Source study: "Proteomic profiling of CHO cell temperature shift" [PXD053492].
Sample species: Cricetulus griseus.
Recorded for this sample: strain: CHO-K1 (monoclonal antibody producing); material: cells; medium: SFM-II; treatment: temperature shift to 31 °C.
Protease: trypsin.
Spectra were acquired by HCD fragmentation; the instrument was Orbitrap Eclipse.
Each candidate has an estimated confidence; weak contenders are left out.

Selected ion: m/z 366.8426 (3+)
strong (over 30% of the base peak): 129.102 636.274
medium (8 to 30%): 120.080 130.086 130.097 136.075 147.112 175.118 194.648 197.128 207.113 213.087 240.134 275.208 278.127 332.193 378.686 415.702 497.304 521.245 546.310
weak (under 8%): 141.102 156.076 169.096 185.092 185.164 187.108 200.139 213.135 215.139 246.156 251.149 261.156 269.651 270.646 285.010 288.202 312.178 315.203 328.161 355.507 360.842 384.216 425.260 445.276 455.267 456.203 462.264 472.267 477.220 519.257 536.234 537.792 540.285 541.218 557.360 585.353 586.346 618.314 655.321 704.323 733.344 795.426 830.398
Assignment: QDVTDDHIR - strong
PTMs: none
Calculated mass: 1097.5102 Da
Error: -3.8 ppm
Bond coverage: 6 of 8
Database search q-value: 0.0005
Neutral mass: 1097.506 Da
Peak assignments: 175.12 = y1 | 213.14 = y3(2+) | 270.65 = y4(2+) | 288.20 = y2 | 328.16 = y5(2+) | 360.84 = prec-H2O(3+) | 378.69 = y6(2+) | 425.26 = y3 | 477.22 = y8-NH3(2+) | 540.29 = y4 | 541.22 = b5-H2O | 655.32 = y5